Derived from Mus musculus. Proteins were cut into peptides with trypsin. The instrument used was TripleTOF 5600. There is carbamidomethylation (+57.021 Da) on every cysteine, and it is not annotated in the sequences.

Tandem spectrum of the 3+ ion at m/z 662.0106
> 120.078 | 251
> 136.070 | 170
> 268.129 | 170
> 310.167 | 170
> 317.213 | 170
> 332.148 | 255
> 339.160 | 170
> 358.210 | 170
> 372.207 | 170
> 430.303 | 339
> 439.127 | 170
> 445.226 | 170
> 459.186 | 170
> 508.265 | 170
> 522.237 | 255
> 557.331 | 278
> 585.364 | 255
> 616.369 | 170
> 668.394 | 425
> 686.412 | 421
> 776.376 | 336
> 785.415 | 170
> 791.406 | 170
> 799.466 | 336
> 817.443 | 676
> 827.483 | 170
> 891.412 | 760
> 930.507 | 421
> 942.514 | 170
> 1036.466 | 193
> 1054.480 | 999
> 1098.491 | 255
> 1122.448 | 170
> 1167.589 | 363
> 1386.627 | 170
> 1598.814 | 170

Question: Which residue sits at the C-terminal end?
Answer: The residue is lysine (K).

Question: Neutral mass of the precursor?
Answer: First m/z − 1.00728, then × 3: 1983.010 Da.

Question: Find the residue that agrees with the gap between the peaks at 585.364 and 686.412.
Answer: The separation is 101.048, consistent with threonine (T) at residue mass 101.048.

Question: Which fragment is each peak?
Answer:
* 1054.480 = y9+
* 891.412 = y8+
* 817.443 = b7+
* 668.394 = b6-H2O+
* 686.412 = b6+
* 1167.589 = y10+
* 430.303 = y4+
* 585.364 = b5+
* 1036.466 = y9-H2O+
* 317.213 = y3+
* 439.127 = int(YDC)
* 445.226 = int(ETIT)
* 616.369 = y6+

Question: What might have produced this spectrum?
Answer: KIETITMIYDCEGLGLK [0.99]

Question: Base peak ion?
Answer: For m/z 1054.480, the assignment is y9+: the last 9 residues (YDCEGLGLK), charge 1+.